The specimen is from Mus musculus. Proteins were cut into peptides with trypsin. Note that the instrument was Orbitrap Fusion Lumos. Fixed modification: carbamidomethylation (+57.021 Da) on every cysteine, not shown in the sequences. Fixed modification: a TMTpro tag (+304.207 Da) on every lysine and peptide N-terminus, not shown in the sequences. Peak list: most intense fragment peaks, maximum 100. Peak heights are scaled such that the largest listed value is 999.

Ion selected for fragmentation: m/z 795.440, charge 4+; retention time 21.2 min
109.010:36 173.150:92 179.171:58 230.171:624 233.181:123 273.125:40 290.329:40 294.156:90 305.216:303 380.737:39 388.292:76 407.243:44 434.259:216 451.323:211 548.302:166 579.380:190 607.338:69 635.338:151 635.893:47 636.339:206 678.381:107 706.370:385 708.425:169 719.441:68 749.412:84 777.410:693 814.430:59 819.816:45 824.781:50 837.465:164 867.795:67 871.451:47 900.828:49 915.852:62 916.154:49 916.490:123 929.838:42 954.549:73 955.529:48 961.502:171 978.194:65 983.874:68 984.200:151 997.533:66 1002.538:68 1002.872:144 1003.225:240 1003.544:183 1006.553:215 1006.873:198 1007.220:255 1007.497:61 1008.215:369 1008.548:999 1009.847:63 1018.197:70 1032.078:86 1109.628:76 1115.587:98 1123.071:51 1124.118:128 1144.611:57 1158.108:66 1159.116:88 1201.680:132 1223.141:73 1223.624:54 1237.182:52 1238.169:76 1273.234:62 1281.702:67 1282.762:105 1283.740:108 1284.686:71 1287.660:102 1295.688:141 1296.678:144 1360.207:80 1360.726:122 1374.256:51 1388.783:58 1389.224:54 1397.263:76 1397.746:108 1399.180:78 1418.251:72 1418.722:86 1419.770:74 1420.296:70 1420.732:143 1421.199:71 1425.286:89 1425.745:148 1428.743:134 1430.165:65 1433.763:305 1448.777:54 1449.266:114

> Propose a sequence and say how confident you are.
ENSAAPSPGRPQSASPAKEEQK
Assignment confidence: very strong

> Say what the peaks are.
| m/z | ion |
|---|---|
| 305.22 | cleaved tag |
| 434.26 | b1 |
| 451.32 | y1 |
| 548.30 | b2 |
| 579.38 | y2 |
| 607.34 | a3 |
| 635.34 | b3 |
| 636.34 | b10^2 |
| 678.38 | a4 |
| 706.37 | b4 |
| 708.43 | y3 |
| 719.44 | y7^2 |
| 749.41 | a5 |
| 777.41 | b5 |
| 837.47 | y4 |
| 871.45 | b15^2 |
| 915.85 | y21^3 |
| 954.55 | y12^2 |
| 961.50 | b7 |
| 1109.63 | y15^2 |
| 1115.59 | b9 |
| 1144.61 | y16-NH3^2 |
| 1201.68 | y17^2 |
| 1237.18 | y18^2 |

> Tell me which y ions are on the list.
y1, y2, y3, y4, y7, y12, y15, y17, y18 and y21.

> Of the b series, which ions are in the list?
b1, b2, b3, b4, b5, b7, b9, b10 and b15.